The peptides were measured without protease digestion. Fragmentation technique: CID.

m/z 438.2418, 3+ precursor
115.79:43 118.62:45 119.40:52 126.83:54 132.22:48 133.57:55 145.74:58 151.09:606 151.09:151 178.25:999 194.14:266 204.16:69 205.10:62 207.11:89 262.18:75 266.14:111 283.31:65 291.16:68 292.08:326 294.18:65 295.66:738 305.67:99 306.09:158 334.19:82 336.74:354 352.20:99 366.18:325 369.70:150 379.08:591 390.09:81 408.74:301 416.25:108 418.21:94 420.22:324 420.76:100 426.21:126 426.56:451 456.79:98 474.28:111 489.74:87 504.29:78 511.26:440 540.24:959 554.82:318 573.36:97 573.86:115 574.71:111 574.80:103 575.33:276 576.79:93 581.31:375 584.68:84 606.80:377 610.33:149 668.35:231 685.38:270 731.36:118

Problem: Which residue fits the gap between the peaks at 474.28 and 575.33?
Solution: Observed 101.05, residue mass 101.05, matched to threonine (T).

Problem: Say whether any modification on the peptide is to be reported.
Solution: No modification to report.

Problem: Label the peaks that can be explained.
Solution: 205.10 -> y1 | 474.28 -> y3 | 575.33 -> y4 | 352.20 -> y5 2+ | 511.26 -> b5 | 610.33 -> b6 | 305.67 -> b6 2+ | 369.70 -> b7 2+ | 420.22 -> b8 2+ | 554.82 -> b10 2+ | 685.38 -> y5-H2O

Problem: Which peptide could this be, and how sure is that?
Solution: REPAGVQTLRW
Estimated probability: 99%

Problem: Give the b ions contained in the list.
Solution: b5, b6, b7, b8 and b10.